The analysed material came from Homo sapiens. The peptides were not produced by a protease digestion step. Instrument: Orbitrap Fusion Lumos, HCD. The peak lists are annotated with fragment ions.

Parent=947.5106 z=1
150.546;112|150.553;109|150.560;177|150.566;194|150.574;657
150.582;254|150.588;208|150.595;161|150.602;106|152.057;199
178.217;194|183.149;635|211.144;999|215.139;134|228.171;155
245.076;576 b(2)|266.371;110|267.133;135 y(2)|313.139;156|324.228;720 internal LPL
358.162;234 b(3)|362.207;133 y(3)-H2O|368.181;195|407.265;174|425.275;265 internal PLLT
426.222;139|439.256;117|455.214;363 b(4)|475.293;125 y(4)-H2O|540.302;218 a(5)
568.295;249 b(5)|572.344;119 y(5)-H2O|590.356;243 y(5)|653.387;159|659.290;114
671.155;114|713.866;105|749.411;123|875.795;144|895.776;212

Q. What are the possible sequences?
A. DELPLLTF
Est. probability: 99%
Other possibilities: none in contention